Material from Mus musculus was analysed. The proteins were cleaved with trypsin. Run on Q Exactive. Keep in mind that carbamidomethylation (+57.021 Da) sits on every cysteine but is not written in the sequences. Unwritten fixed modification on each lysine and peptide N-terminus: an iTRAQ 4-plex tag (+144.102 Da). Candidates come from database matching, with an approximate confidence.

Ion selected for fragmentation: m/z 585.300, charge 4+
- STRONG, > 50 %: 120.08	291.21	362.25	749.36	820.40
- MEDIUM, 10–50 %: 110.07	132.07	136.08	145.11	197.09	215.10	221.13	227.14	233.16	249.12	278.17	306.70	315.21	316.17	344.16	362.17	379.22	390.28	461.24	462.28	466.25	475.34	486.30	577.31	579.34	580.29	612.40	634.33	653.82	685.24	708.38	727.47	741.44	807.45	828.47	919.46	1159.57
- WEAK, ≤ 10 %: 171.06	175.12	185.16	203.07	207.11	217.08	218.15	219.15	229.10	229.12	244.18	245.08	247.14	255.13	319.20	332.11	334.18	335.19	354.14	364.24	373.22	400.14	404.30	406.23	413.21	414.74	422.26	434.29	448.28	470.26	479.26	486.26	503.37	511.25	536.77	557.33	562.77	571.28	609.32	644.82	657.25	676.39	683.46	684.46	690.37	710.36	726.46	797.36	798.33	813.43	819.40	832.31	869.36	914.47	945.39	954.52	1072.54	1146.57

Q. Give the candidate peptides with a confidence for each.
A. VAFDGDAVLFSDESEHIAK (0.99)

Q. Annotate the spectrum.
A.
imm H 110.07
imm F 120.08
tag ion 145.11
internal SD 203.07
internal ES 217.08
b1 244.18
internal DE 245.08
y1 291.21
y4²⁺ 306.70
b2 315.21
internal SDE 332.11
internal SEH 354.14
y2 362.25
y6-NH3²⁺ 406.23
y6²⁺ 414.74
a3 434.29
b3 462.28
y7-H2O²⁺ 470.26
y3 475.34
y7²⁺ 479.26
y8²⁺ 536.77
y9-H2O²⁺ 571.28
b4 577.31
y9²⁺ 580.29
y4 612.40
b5 634.33
y10-H2O²⁺ 644.82
y10²⁺ 653.82
y11²⁺ 710.36
y5 741.44
b6 749.36
b7 820.40
y6 828.47
b8 919.46
y8 1072.54
y9 1159.57

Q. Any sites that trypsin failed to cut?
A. None.